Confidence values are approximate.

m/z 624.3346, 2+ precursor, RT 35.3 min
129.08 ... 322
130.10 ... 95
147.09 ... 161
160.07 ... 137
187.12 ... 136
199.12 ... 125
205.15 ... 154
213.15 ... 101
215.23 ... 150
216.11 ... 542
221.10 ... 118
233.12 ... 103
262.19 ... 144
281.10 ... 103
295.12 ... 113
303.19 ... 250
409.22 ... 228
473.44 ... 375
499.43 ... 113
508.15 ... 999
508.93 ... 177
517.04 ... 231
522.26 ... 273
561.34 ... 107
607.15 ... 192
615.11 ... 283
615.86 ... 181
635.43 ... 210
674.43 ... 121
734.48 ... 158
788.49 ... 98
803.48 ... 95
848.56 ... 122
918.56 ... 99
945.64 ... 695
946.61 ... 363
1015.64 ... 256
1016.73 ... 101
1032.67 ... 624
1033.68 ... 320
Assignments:
y1	147.09
y2	262.19
y3	409.22
y4	522.26
y5	635.43
y6	734.48
y7	848.56
y8	945.64
y8^2+	473.44
y9	1032.67
y9^2+	517.04
b2	216.11
b3	303.19
y1-H2O	129.08
b2-NH3	199.12
y8 M+1	946.61
y9 M+1	1033.68
Leading candidate: TNSPNVLLFDK, firm
Chemical formula: C56H90N14O18
Calculated monoisotopic mass: 1246.6558 Da
Precursor mass error: -0.9 ppm
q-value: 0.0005
Species: Ruminiclostridium cellulolyticum
Peptide ends: one end was not made by the enzyme

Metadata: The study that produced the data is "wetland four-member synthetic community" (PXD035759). The digestion used trypsin. The fragmentation method was HCD, and the measurements were made on LTQ Orbitrap Elite. The fragment scans are low resolution (about ±0.5 m/z).